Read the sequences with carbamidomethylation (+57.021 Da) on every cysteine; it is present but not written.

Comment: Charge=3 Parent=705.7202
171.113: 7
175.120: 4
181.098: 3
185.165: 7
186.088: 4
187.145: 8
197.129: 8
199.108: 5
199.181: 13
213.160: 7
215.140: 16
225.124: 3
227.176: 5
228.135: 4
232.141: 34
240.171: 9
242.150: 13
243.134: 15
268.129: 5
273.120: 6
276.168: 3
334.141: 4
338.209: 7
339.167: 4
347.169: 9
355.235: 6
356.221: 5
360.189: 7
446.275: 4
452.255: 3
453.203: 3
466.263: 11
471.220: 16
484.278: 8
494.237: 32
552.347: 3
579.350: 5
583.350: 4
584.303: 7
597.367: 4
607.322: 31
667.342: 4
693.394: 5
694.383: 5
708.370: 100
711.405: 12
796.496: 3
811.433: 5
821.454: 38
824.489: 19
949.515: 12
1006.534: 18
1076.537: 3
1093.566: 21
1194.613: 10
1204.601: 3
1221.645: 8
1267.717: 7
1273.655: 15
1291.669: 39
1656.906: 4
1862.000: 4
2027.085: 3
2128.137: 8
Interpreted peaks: y1 +R at 175.12, y2 +G at 232.14, y3 +D at 347.17, y4 +F at 494.24, y5 +L at 607.32, y6 +T at 708.37, y7 +I at 821.45, y8 +Q at 949.52, y9 +G at 1006.53, y10 +S at 1093.57, y11 +T at 1194.61, y12 +P at 1291.67, b2 +EL at 243.13, b3 +L at 356.22, b4 +Q at 484.28, b5 +L at 597.37, b7 +GG at 711.41, b8 +L at 824.49, y10-NH3 at 1076.54, y12-H2O at 1273.66, b2-H2O at 225.12, b3-H2O at 338.21, b4-H2O at 466.26, b5-H2O at 579.35, b7-H2O at 693.39, b7-NH3 at 694.38, a2 at 215.14, a8 at 796.50, int. LG at 171.11, int. PT-H2O at 181.10, int. GQ at 186.09, int. PT at 199.11, int. LL-CO at 199.18, int. LL at 227.18, int. LGG at 228.14, int. LQ at 242.15, int. SGQ at 273.12, int. LLQ at 355.24, int. PTSGQ at 471.22, int. PTSGQI at 584.30
Likeliest peptide: ELLQLGGLPTSGQITLFDGR
Certainty: 99%
PTMs: none
Error: +0.8 ppm
Bonds covered: 17 of 19
Precursor neutral mass: 2114.139 Da
Order taken from the database: E1-L2

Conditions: Sampled organism(s): Enterobacter cloacae. The sample: strain: ATCC 23355; material: cell lysate; extract: streptavidin enrichment of click-labelled proteins. Proteolysis: trypsin. What were the spectra measured on? Q Exactive Plus. Fragments with a clear isotope pattern were recalculated as singly charged ions.